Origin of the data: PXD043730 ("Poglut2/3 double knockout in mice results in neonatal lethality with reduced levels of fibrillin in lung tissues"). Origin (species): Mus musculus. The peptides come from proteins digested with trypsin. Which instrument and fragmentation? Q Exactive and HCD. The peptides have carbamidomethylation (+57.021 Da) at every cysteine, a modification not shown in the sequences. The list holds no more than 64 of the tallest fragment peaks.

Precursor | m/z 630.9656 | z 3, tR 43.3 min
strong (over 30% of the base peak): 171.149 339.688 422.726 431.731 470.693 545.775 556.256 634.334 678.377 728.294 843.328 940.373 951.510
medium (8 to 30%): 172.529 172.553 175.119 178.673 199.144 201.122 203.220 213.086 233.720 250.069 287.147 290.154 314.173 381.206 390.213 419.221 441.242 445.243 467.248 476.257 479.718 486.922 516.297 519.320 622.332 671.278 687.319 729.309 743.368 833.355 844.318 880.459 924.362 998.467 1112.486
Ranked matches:
  GIRHDVTTAPDGDYW[Dioxidation]R: 85%
Mods: dioxidation on W15
Molecular formula: C81H119N25O28
Calculated monoisotopic mass: 1889.8656 Da
Mass error: +4.9 ppm
Intensity explained: 53%
Bonds covered: 10 of 15
Protein: Carboxypeptidase Z (Cpz, Q8R4V4)
Residues: 532-547
Organism: Mus musculus
Neutral mass: 1889.875 Da
Fragment matches:
175.119: y1
201.122: internal VT
213.086: internal PD
290.154: b5²⁺
339.688: b6²⁺
381.206: b7-H2O²⁺
390.213: b7²⁺
431.731: b8-H2O²⁺
467.248: b9-H2O²⁺
470.693: y7²⁺
476.257: b9²⁺
556.256: y3
671.278: y4
678.377: b6
728.294: y5
843.328: y6
880.459: b8
940.373: y7
951.510: b9
1112.486: y9